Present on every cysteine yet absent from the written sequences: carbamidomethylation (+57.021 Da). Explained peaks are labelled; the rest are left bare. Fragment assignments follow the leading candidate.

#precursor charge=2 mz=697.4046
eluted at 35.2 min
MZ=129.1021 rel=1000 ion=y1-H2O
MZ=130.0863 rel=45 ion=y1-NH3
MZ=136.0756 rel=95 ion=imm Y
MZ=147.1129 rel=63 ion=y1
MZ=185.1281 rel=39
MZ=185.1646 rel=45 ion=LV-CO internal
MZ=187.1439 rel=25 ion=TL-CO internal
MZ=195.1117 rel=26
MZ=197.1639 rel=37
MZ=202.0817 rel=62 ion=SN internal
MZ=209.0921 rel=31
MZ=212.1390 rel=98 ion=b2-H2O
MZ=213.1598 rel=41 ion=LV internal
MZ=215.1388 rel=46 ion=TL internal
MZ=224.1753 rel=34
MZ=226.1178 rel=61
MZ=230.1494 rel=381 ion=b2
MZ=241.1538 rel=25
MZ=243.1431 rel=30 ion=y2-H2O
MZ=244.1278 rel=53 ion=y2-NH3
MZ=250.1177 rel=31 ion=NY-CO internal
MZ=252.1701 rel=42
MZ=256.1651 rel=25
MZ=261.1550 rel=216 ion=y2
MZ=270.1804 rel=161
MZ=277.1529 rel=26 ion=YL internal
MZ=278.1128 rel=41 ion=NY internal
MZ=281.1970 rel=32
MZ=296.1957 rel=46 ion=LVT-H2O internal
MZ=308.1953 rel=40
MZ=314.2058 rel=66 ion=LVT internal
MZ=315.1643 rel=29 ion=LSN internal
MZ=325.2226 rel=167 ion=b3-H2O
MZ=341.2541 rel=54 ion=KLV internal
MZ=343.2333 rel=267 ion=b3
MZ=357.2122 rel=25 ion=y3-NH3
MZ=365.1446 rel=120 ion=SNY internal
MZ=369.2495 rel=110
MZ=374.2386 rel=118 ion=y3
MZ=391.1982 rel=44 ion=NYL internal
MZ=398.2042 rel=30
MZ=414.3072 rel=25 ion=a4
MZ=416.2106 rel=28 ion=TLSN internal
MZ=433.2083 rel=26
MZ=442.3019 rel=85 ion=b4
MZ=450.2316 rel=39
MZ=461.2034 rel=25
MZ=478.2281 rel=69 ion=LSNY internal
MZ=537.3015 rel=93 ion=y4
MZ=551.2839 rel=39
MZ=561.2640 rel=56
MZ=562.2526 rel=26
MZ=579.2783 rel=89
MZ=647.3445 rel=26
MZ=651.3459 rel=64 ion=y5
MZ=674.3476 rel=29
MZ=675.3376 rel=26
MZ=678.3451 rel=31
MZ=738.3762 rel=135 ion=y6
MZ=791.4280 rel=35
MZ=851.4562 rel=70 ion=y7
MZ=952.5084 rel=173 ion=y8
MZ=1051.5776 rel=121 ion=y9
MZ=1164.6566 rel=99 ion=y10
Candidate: TKLVTLSNYLNK
Estimated confidence: near certain
Modifications: none | Calculated mass: 1392.7977 Da | Error: -2.2 ppm | Share of listed intensity explained: 79% | Cleavages seen: 10 of 11 | Observed mass: 1392.795 Da

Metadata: Sample conditions: run type: standard. Fragmentation by HCD. The peptides are synthetic standards.